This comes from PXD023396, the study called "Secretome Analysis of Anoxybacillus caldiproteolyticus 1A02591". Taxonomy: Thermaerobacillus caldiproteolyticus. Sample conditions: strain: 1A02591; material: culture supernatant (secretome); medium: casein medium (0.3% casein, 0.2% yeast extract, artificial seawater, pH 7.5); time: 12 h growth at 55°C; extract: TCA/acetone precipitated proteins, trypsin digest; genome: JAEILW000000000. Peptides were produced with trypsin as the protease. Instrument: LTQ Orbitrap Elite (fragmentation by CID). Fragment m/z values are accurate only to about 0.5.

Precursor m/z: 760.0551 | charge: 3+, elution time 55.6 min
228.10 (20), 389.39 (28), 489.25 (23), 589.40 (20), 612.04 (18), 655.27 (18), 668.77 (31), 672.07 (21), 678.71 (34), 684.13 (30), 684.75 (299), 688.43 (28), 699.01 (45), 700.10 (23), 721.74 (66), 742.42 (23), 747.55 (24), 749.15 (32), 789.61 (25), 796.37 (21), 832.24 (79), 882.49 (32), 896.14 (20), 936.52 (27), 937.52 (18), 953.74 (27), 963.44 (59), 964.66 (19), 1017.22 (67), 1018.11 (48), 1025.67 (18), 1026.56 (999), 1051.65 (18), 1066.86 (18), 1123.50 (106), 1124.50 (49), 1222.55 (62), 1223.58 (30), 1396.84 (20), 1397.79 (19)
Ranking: {"VQPYKHEPFTDFTVEANKK": 0.90}
Modified residues: none | Elemental formula: C105H156N26O31 | Mass error: +0.2 ppm | Matched intensity: 30% | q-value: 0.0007 | Protein match: 1-pyrroline-5-carboxylate dehydrogenase (rocA, A0A7V9ZA40) | Species: Thermaerobacillus caldiproteolyticus
Assignments:
228.10 20 ?
389.39 28 y3
489.25 23 ?
589.40 20 y5
612.04 18 ?
655.27 18 ?
668.77 31 ?
672.07 21 b11(2+)
678.71 34 ?
684.13 30 ?
684.75 299 y17(3+)
688.43 28 y6
699.01 45 y12(2+)
700.10 23 ?
721.74 66 ?
742.42 23 ?
747.55 24 ?
749.15 32 ?
789.61 25 y7
796.37 21 ?
832.24 79 y14(2+)
882.49 32 b7
896.14 20 y15(2+)
936.52 27 y8
937.52 18 y8 M+1
953.74 27 ?
963.44 59 ?
964.66 19 ?
1017.22 67 y17-H2O(2+)
1018.11 48 ?
1025.67 18 ?
1026.56 999 ?
1051.65 18 y9
1066.86 18 ?
1123.50 106 ?
1124.50 49 ?
1222.55 62 ?
1223.58 30 ?
1396.84 20 y12
1397.79 19 y12 M+1